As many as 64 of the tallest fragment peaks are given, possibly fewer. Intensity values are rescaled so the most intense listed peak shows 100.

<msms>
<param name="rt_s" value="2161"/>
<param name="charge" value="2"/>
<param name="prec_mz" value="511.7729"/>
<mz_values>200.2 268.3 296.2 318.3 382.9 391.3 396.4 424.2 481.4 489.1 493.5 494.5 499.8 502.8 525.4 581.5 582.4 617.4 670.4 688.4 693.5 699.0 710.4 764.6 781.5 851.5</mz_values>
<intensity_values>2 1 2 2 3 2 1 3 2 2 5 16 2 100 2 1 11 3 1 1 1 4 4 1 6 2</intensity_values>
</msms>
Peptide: QIAQTYYK(+8.01)
Match confidence: high
Formula: C41[13C]6H71N9[15N]2O14; Precursor mass error: -1.1 ppm; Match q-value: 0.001; Order not fixed by the main ion series: Q1-I2, T5-Y6, Y7-K8
Peak assignments: b3-NH3 at 296.2; y2 at 318.3; y6²⁺ at 391.3; b4-NH3 at 424.2; precursor-H2O²⁺ at 502.8; y4 at 582.4; y5 at 710.4; y6 at 781.5

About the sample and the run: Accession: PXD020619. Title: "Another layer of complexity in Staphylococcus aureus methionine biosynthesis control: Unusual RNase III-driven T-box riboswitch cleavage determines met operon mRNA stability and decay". The biological material was derived from Staphylococcus aureus subsp. aureus str. Newman. Enzymatic digestion was performed using trypsin. Fragmentation: CID. Low-resolution MS/MS; allow 0.5 m/z on fragment masses.